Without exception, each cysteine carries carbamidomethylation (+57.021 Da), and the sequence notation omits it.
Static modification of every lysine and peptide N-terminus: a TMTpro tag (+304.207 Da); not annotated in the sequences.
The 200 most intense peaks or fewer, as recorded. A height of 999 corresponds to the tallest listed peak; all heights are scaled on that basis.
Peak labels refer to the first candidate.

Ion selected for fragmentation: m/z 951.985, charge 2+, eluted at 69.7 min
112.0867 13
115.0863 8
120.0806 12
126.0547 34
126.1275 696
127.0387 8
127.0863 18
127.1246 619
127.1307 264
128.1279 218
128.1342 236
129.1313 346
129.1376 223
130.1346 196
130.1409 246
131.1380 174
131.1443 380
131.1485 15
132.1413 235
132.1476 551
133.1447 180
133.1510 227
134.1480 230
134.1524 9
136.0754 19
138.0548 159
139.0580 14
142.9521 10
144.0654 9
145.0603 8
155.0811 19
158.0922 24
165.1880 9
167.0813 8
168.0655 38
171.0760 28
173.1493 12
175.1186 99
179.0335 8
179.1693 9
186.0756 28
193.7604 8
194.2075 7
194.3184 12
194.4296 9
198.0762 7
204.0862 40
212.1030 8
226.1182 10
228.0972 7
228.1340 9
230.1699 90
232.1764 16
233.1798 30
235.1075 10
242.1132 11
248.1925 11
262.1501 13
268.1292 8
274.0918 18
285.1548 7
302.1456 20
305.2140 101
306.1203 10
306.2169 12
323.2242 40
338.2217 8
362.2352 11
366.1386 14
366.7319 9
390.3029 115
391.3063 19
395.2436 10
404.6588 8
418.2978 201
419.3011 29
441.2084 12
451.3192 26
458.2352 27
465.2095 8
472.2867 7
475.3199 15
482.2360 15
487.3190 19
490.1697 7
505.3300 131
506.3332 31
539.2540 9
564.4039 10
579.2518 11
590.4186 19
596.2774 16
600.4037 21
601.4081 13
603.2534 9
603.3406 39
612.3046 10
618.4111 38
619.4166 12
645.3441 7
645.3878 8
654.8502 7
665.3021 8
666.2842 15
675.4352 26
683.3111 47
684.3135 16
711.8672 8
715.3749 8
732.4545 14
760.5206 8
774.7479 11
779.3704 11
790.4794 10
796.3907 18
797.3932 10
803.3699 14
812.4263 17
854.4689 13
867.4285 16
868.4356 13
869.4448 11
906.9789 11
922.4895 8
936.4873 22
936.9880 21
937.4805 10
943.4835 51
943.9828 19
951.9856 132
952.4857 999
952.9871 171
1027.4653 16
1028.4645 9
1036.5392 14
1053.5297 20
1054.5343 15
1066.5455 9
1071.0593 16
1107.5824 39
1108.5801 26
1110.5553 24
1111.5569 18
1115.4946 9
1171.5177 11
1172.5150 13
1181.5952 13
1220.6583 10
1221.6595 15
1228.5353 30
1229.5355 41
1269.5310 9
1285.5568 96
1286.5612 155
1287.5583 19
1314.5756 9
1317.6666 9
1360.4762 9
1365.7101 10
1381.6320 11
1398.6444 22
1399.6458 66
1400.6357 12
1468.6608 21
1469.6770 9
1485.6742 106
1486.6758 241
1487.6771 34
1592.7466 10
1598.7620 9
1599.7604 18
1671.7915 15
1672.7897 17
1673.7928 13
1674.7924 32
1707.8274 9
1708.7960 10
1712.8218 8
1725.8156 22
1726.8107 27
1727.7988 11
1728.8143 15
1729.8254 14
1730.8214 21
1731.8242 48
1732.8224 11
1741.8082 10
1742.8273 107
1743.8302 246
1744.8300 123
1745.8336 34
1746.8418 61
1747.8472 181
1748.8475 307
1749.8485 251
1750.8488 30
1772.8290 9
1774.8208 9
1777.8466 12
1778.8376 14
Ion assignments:
126.1275 → reporter
127.1246 → reporter
132.1476 → reporter
131.1443 → reporter
129.1313 → reporter
127.1307 → reporter
130.1409 → reporter
128.1342 → reporter
132.1413 → reporter
134.1480 → reporter
133.1510 → reporter
129.1376 → reporter
128.1279 → reporter
418.2978 → b1
130.1346 → reporter
133.1447 → reporter
131.1380 → reporter
951.9856 → prec++
505.3300 → b2
390.3029 → a1
1485.6742 → y16
305.2140 → cleaved tag
175.1186 → y1
1285.5568 → y14
943.4835 → prec-NH3++
683.3111 → y7
1229.5355 → y13 isotope
1107.5824 → b9
618.4111 → b3
506.3332 → b2 isotope
1228.5353 → y13
419.3011 → b1 isotope
675.4352 → b4
1108.5801 → b9 isotope
158.0922 → y1-NH3
1398.6444 → y15
1468.6608 → y16-NH3
600.4037 → b3-H2O
302.1456 → y3-NH3
136.0754 → Imm-Y
943.9828 → prec-NH3++ isotope
391.3063 → a1 isotope
590.4186 → a3
487.3190 → b2-H2O
796.3907 → y8
867.4285 → y9
1027.4653 → y10
596.2774 → y6
684.3135 → y7 isotope
131.1485 → reporter
1221.6595 → b10 isotope
482.2360 → y4
666.2842 → y7-NH3
732.4545 → b5
1036.5392 → b8
262.1501 → y2
112.0867 → Imm-R-NH3
1172.5150 → y12 isotope
601.4081 → b3-H2O isotope
868.4356 → y9 isotope
306.2169 → cleaved tag isotope
619.4166 → b3 isotope
779.3704 → y8-NH3
1171.5177 → y12
869.4448 → y9 2nd isotope
579.2518 → y6-NH3
797.3932 → y8 isotope
1220.6583 → b10
539.2540 → y5
228.1340 → int. IGG
134.1524 → reporter
1028.4645 → y10 isotope
465.2095 → y4-NH3
665.3021 → y7-H2O
285.1548 → int. IGGG
First choice: ISIGGGSCAISGGYGSR
Assignment confidence: 0.99
Mods: only the fixed ones
Monoisotopic mass: 1901.9590 Da
Bond coverage: 14 of 16
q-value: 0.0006
Residues the ladder does not order: G6-S7, Y14-G15

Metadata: Organism(s): Homo sapiens. Enzyme: trypsin. Measured on Orbitrap Exploris 480 (HCD).